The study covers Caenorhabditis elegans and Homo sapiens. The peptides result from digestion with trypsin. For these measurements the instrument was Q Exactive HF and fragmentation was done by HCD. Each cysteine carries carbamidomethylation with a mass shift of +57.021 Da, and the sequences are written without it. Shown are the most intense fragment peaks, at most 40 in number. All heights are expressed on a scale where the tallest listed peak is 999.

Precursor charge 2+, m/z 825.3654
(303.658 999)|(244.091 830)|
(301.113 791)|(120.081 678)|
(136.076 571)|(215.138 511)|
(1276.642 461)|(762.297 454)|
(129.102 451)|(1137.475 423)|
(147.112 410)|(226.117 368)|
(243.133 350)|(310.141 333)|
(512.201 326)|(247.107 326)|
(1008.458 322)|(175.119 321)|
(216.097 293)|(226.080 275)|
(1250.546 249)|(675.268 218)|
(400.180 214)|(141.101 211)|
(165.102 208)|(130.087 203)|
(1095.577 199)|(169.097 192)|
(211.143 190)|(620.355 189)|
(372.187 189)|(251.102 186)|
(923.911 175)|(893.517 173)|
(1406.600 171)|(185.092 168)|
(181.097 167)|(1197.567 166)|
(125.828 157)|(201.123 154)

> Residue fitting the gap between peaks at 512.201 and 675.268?
Gap 163.067: tyrosine (Y), residue mass 163.063.

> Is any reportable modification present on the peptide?
Yes - dioxidation on M13.

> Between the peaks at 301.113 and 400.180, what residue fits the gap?
The match is valine (V): gap 99.067, residue mass 99.068.

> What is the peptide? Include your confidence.
NEGVIEFVSYSDM[Dioxidation]K
Confidence: strong
Could also be: none in contention

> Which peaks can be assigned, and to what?
120.081  imm. F
129.102  y1-H2O
130.087  y1-NH3
136.076  imm. Y
147.112  y1
215.138  int IE-CO
216.097  a2
226.080  b2-H2O
243.133  int IE
244.091  b2
251.102  int SY
301.113  b3
310.141  y2
372.187  a4
400.180  b4
512.201  y4
675.268  y5
762.297  y6
1137.475  y9
1250.546  y10

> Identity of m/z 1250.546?
What appears at m/z 1250.546 is y10, namely the last 10 residues (IEFVSYSDMK), charge 1+.

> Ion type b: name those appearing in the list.
b2, b3 and b4.

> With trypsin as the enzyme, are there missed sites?
Missed sites: 0.